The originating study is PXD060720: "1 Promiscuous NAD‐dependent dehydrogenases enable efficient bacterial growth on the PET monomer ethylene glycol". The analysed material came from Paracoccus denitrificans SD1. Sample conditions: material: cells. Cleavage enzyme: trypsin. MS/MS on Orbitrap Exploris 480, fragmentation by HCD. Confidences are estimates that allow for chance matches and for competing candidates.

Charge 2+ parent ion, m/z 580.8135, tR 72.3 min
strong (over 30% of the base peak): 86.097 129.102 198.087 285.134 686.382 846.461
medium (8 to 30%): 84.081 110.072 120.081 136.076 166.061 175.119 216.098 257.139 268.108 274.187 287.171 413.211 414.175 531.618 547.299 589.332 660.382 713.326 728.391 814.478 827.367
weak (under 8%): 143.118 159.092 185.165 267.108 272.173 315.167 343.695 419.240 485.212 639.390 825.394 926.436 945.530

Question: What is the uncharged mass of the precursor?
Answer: Mass (neutral) 1159.612 Da, computed as (m/z − 1.00728) × 2.

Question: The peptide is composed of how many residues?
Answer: It contains 10 residues.

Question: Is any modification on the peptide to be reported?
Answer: None to report.

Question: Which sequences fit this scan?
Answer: GSAVWIQFPR (almost certain)

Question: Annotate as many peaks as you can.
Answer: 86.097: immonium L/I | 120.081: immonium F | 159.092: immonium W | 175.119: y1 | 198.087: b3-H2O | 216.098: b3 | 272.173: y2 | 287.171: a4 | 315.167: b4 | 419.240: y3 | 547.299: y4 | 660.382: y5 | 846.461: y6 | 945.530: y7

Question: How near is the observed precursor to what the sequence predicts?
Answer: The error is -1.2 ppm relative to the theoretical m/z of 580.8142.

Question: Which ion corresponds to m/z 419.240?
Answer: m/z 419.240: y3, the last 3 residues (FPR), charge 1+.